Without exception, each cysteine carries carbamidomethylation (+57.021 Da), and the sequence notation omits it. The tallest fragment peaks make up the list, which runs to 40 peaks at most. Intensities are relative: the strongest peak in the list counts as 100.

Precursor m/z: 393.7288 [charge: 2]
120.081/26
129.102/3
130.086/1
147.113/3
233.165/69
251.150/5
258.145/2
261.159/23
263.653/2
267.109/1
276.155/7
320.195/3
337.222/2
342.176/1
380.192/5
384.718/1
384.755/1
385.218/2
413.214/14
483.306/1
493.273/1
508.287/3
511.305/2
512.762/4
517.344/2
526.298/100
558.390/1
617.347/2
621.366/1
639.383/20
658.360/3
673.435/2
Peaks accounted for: 147.113 y1 +K; 276.155 y2 +E; 413.214 y3 +H; 526.298 y4 +I; 263.653 y4^2; 639.383 y5 +I; 320.195 y5^2; 261.159 b2 +FI; 511.305 b4 +IH; 129.102 y1-18; 130.086 y1-17; 258.145 y2-18; 508.287 y4-18; 621.366 y5-18; 233.165 a2; 483.306 a4; 385.218 precursor-17^2; 251.150 int. IH; 267.109 int. HE; 380.192 int. IHE; 493.273 int. IIHE; 120.081 imm. F
Leading candidate: FIIHEK, probability 0.99
PTMs: none
Elemental formula: C38H59N9O9
Matched intensity: 94%
Backbone bonds with an ion: 5 of 5
Observed mass: 785.443 Da
Order not shown by the fragments: none

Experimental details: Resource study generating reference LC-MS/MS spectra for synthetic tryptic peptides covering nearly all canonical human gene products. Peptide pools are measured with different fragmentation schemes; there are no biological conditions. Sample conditions: run type: standard. Fragmentation was done with HCD. These are synthetic peptides, not a digest.